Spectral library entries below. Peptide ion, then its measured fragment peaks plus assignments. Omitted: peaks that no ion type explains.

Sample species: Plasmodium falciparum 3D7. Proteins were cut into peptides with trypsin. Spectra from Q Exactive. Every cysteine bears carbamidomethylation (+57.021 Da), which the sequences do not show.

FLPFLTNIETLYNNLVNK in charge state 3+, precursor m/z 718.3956
129.102	9	y(1)-18
130.086	4	y(1)-17
136.076	28	Imm-Y
147.113	9	y(1)
187.144	10	int(LT-28)
200.139	8	int(NI-28)
215.139	6	int(LT)
216.098	6	int(TN)
217.134	23	int(PF-28)
228.134	8	int(NI)
229.093	11	int(NN)
233.165	78	a(2)
244.130	8	y(2)-17
245.129	34	int(PF)
261.157	73	b(2)
278.114	11	int(YN)
329.182	6	int(LTN)
342.178	8	int(NNL)
358.213	25	b(3)
360.224	25	y(3)
392.157	7	int(YNN)
459.263	13	int(PFLT)
473.308	11	y(4)
505.243	6	int(LYNN)
573.304	27	int(PFLTN)
587.354	13	y(5)
604.310	3	y(10)^2
684.366	5	y(6)-17
686.387	34	int(PFLTNI)
701.396	33	y(6)
815.433	22	b(7)-18
833.455	3	b(7)
847.435	5	y(7)-17
864.454	100	y(7)
898.471	33	y(15)^2
977.541	20	y(8)
1078.589	29	y(9)
1189.614	3	y(10)-18
1207.626	12	y(10)
Conf.: 0.99

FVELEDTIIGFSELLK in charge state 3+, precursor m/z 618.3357
130.087	3	y(1)-17
147.113	5	y(1)
171.113	3	int(IG)
177.103	4	int(GF-28)
197.129	3	int(TI-18)
199.071	4	int(DT-18)
205.098	2	int(GF)
215.140	5	int(TI)
217.082	6	int(DT)
219.150	21	a(2)
225.123	3	int(EL-18)
229.119	3	int(VE)
243.135	8	int(EL)
245.077	2	int(ED)
247.145	13	b(2)
260.197	8	y(2)
312.156	4	int(DTI-18)
330.166	10	int(DTI)
346.142	4	int(FSE-18)
354.167	2	int(ELE-18)
358.164	3	int(LED)
364.151	3	int(FSE)
372.175	3	int(ELE)
373.282	8	y(3)
376.187	13	b(3)
421.172	4	int(GFSE)
477.239	4	int(FSEL)
487.207	3	int(ELED)
502.323	5	y(4)
589.356	17	y(5)
705.347	3	a(6)
733.341	5	b(6)
736.425	25	y(6)
793.447	100	y(7)
816.378	13	b(7)-18
834.391	14	b(7)
906.533	48	y(8)
929.468	5	b(8)-18
Conf.: 0.99

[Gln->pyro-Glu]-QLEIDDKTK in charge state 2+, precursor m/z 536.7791
129.102	55	y(1)-18
130.086	6	y(1)-17
147.113	12	y(1)
197.128	47	a(2)
225.124	24	b(2)
230.150	3	y(2)-18
248.160	14	y(2)
326.171	6	a(3)
354.166	24	b(3)
359.156	6	int(DDK)
376.255	16	y(3)
460.203	6	int(DDKT)
491.283	28	y(4)
588.297	6	y(5)-18
589.284	5	y(5)-17
606.310	82	y(5)
719.394	57	y(6)
830.425	44	y(7)-18
848.436	8	y(7)
1072.553	100	precursor
Conf.: 0.99

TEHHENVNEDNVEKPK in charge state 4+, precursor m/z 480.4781
130.087	10	y(1)-17
147.113	26	y(1)
203.103	9	a(2)
226.156	35	y(2)-18
231.099	9	b(2)
244.165	100	y(2)
359.123	8	int(NED)
372.260	16	y(3)
374.654	42	b(6)^2
424.188	24	b(7)^2
472.698	10	b(8)-17^2
483.296	17	y(4)-18
501.306	62	y(4)
545.731	33	b(9)^2
594.736	12	b(10)-17^2
600.373	17	y(5)
603.244	18	b(10)^2
Conf.: 0.99

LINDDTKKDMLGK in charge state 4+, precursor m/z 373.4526
129.102	42	y(1)-18
130.086	10	y(1)-17
147.113	12	y(1)
186.124	11	y(2)-18
199.180	49	a(2)
202.081	3	int(ND-28)
204.134	47	y(2)
227.175	7	b(2)
228.135	4	int(IN)
230.077	14	int(ND)
230.150	6	int(TK)
317.218	20	y(3)
345.103	6	int(NDD)
401.726	2	y(7)-17^2
410.242	6	y(7)^2
446.152	2	int(NDDT)
448.258	20	y(4)
518.279	28	y(9)^2
545.274	3	y(5)-18
563.286	21	y(5)
623.809	11	y(11)-18^2
673.367	3	y(6)-18
691.383	25	y(6)
819.475	5	y(7)
920.522	61	y(8)
1017.542	14	y(9)-18
1035.551	11	y(9)
1132.567	16	y(10)-18
1150.578	66	y(10)
1247.594	50	y(11)-17
1264.622	100	y(11)
Conf.: 0.99